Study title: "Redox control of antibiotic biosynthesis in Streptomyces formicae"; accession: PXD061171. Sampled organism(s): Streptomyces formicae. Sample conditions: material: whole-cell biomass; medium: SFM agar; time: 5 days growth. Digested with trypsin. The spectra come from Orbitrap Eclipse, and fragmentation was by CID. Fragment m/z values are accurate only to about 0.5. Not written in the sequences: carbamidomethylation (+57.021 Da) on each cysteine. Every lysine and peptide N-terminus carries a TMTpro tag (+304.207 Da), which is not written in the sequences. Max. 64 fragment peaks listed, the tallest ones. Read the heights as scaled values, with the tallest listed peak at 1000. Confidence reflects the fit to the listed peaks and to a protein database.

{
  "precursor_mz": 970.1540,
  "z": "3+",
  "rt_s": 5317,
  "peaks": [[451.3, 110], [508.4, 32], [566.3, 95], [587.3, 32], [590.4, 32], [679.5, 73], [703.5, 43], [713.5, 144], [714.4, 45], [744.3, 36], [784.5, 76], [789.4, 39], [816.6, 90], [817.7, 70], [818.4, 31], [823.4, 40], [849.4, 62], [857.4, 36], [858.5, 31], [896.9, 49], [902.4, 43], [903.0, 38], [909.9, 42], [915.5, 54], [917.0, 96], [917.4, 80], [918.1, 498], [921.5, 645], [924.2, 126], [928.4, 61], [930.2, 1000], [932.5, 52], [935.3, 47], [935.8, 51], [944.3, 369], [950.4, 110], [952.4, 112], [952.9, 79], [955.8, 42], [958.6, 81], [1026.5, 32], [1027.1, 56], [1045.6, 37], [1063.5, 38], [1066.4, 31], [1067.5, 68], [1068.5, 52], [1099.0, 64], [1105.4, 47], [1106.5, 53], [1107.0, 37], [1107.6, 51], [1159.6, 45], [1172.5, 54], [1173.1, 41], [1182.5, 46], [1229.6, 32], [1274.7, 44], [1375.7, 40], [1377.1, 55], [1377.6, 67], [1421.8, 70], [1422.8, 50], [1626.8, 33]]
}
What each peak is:
451.3	y_1 +K
566.3	y_2 +D
713.5	y_3 +F
784.5	y_4 +A
1067.5	y_7 +GPE
1182.5	y_8 +D
744.3	y_11²⁺ +GM[+15.9949]T
932.5	y_14²⁺ +NDF
590.4	b_3 +TLA
703.5	b_4 +L
816.6	b_5 +I
1045.6	b_7 +ND
1159.6	b_8 +N
1274.7	b_9 +D
1421.8	b_10 +F
921.5	b_14²⁺
950.4	b_15²⁺ +G
1229.6	b_20²⁺
924.2	y_14-NH3²⁺
714.4	y_3 13C
1068.5	y_7 13C
1422.8	b_10 13C
Candidate peptides:
- TLALINDNDFGM[+15.9949]TDGPEAFDK [very strong, 99%]
PTMs: oxidation on M12
Molecular formula: C115[13C]14H200N26[15N]4O43S
Theoretical neutral mass: 2907.4457 Da
Explained intensity: 35%
Backbone bonds with an ion: 14 of 20
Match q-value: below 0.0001
Protein's organism: Streptomyces formicae
Observed mass: 2907.440 Da
Stretches of unproven order: T1-A3, N6-D7, G11-T13, P16-E17